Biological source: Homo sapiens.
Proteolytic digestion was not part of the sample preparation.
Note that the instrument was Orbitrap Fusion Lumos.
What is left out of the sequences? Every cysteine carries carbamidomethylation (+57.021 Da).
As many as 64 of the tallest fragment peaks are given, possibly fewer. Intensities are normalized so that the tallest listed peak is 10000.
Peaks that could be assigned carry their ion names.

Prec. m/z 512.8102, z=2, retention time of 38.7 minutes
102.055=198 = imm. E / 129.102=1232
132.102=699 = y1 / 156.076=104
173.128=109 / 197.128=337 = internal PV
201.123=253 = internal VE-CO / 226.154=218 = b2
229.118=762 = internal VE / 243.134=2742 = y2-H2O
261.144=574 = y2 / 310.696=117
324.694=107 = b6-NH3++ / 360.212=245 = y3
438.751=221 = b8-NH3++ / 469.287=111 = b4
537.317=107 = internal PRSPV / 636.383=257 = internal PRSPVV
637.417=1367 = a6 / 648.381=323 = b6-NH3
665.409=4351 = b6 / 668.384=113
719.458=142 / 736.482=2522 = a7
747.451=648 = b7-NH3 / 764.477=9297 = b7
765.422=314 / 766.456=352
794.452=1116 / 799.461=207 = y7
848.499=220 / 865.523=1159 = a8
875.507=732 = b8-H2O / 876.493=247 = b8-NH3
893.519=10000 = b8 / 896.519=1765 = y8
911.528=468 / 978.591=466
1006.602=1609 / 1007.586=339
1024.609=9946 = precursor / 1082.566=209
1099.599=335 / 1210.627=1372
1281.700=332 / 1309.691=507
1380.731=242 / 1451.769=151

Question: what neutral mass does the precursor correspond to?
1023.606 Da, from (m/z − 1.00728) × 2.

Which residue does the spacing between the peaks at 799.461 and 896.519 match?
Taking the difference yields 97.058, in agreement with proline (P), residue mass 97.053.

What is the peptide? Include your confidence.
KPRSPVVEL
Posterior probability: 99%

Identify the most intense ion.
Identity of m/z 893.519: b8 - the first 8 residues (KPRSPVVE), charge 1+.

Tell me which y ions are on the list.
y1, y2, y3, y7 and y8.

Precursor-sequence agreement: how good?
The theoretical m/z is 512.8111, which gives an error of -1.8 ppm.

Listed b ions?
b2, b4, b6, b7 and b8.